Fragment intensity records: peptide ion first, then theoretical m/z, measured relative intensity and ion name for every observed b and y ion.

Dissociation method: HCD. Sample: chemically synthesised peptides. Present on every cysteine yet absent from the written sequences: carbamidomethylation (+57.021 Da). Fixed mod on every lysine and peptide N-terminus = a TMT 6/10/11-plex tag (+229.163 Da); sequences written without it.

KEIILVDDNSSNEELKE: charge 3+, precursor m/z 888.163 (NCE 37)
148.060(20) y1, 294.218(30) b1++, 358.739(699) b2++, 415.281(799) b3++, 471.823(999) b4++
505.318(380) y2, 528.365(829) b5++, 577.899(220) b6++, 587.428(90) b1, 618.402(270) y3
635.413(310) b7++, 692.926(330) b8++, 716.471(140) b2, 747.445(210) y4, 749.948(100) b9++
793.464(40) b10++, 829.555(160) b3, 836.980(10) b11++, 876.488(120) y5, 894.001(20) b12++
942.639(160) b4, 990.531(80) y6, 1055.723(120) b5, 1077.562(80) y7, 1154.791(30) b6
1164.595(50) y8, 1269.818(30) b7, 1278.637(30) y9, 1384.845(30) b8, 1393.664(30) y10
1498.888(10) b9, 1508.691(20) y11

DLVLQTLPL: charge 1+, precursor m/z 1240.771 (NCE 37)
229.155(90) y2, 345.197(719) b1, 458.281(959) b2, 557.350(999) b3, 670.434(430) b4
798.492(290) b5, 899.540(100) b6

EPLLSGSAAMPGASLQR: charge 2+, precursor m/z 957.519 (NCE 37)
175.119(200) y1, 303.178(40) y2, 359.213(999) b1, 416.262(30) y3, 456.266(160) b2
503.294(40) y4, 569.350(280) b3, 631.352(50) y6, 682.434(210) b4, 728.405(360) y7
769.466(80) b5, 859.445(90) y8, 913.519(60) b7, 930.483(80) y9, 984.556(60) b8
1001.520(70) y10, 1055.593(180) b9, 1088.552(50) y11, 1145.573(150) y12, 1186.634(130) b10
1232.605(290) y13, 1345.689(110) y14, 1458.773(20) y15, 1555.826(280) y16

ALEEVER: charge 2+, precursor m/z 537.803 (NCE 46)
175.119(999) y1, 301.207(300) b1, 304.162(70) y2, 403.230(160) y3, 414.291(260) b2
532.273(110) y4, 543.334(460) b3, 661.315(30) y5, 672.377(470) b4, 771.445(60) b5
774.399(70) y6

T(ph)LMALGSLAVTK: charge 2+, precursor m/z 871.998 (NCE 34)
376.276(659) y1, 411.184(659) b1, 477.323(999) y2, 524.268(170) b2, 576.392(549) y3
647.429(639) y4, 655.309(420) b3, 726.346(390) b4, 760.513(300) y5, 839.430(270) b5
847.545(310) y6, 896.451(80) b6, 904.567(989) y7, 983.483(20) b7, 1017.651(519) y8
1088.688(539) y9, 1096.568(30) b8, 1167.605(80) b9, 1219.728(350) y10, 1266.673(50) b10
1332.812(360) y11

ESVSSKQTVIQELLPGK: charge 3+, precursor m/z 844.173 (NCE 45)
265.679(30) y3++, 359.213(320) b1, 376.276(360) y1, 433.297(160) y2, 446.245(170) b2
530.350(999) y3, 538.821(90) b6++, 545.313(110) b3, 602.851(230) b7++, 632.345(110) b4
643.434(140) y4, 653.374(370) b8++, 702.909(280) b9++, 719.377(40) b5, 756.518(30) y5
759.451(160) b10++, 823.480(140) b11++, 885.561(30) y6, 888.001(70) b12++, 1076.635(50) b6
1204.694(40) b7, 1305.741(30) b8, 1404.810(20) b9, 1517.894(20) b10

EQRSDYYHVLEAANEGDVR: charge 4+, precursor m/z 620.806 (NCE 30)
175.119(50) y1, 274.187(450) y2, 345.164(10) y6++, 359.213(40) b1, 389.214(10) y3
423.219(80) b5++, 436.877(559) b8+++, 437.221(340) y12+++, 446.236(130) y4, 469.900(280) b9+++
504.751(40) b6++, 507.595(170) b10+++, 537.265(10) y10++, 550.609(490) b11+++, 574.288(360) b12+++
575.278(100) y5, 586.283(440) b7++, 597.967(80) b13+++, 635.981(40) b14+++, 654.812(999) b8++
655.328(599) y12++, 678.995(40) b15+++, 689.321(260) y6, 704.346(320) b9++, 708.003(10) y18+++
736.345(50) b17+++, 760.358(240) y7, 760.888(90) b10++, 825.410(140) b11++, 831.396(260) y8
845.431(10) b5, 860.928(80) b12++, 896.447(60) b13++, 953.468(20) b14++, 960.438(330) y9
1073.522(210) y10, 1171.558(40) b7, 1172.591(30) y11